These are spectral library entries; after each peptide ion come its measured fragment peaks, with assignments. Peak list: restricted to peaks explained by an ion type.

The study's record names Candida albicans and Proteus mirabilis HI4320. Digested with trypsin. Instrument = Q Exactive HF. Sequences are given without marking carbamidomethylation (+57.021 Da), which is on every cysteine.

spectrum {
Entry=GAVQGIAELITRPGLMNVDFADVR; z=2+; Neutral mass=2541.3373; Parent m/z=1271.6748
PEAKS
120.081 | 15 F immonium
157.109 | 13 y1-H2O
158.092 | 26 y1-NH3
175.119 | 172 y1
186.087 | 10 int QG
215.140 | 14 int IT
228.134 | 29 b3
257.160 | 42 y2-NH3
274.187 | 1000 y2
299.172 | 15 int AVQ
356.192 | 12 b4
389.215 | 12 y3
396.188 | 10 b5-NH3
413.215 | 26 b5
460.251 | 14 y4
607.320 | 234 y5
722.346 | 17 y6
726.377 | 13 b8
839.462 | 12 b9
1209.688 | 26 b12
1333.658 | 50 y12
1573.785 | 16 y14-NH3
1936.038 | 61 b19
2269.147 | 100 b22
}
Confidence: 99%

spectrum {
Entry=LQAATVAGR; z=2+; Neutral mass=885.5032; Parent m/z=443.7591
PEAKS
158.093 | 131 y1-NH3
175.119 | 498 y1
215.114 | 67 y2-NH3
225.124 | 148 b2-NH3
226.120 | 131 int AAT-H2O
242.150 | 317 b2
244.130 | 145 int AAT
286.151 | 119 y3-NH3
303.177 | 165 y3
313.186 | 83 b3
402.246 | 141 y4
503.295 | 183 y5
574.330 | 370 y6
645.368 | 1000 y7
756.404 | 163 y8-NH3
}
Confidence: 99%